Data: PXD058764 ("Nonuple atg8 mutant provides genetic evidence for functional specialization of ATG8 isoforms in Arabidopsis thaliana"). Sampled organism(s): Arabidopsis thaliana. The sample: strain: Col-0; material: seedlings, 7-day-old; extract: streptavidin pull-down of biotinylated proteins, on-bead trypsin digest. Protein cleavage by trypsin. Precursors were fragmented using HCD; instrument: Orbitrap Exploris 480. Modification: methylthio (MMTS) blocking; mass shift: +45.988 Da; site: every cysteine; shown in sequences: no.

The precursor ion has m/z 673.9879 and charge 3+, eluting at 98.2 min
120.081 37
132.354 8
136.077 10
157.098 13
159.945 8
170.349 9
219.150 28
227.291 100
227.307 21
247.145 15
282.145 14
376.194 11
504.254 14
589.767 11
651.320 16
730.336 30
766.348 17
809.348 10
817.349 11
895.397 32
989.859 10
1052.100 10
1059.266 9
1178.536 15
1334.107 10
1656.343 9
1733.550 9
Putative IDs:
#1 FVLGGSPPSPWEDFQSNR - 90%
Mods: none; Calculated monoisotopic mass: 2018.9486 Da; Error: -3.3 ppm; Share of listed intensity explained: 49%
Annotated peaks: 120.081 = imm F, 219.150 = a2, 247.145 = b2, 282.145 = internal SPP, 376.194 = y3, 504.254 = y4, 589.767 = y9^2+, 651.320 = y5, 730.336 = y12^2+, 766.348 = y6, 895.397 = y7, 1178.536 = y9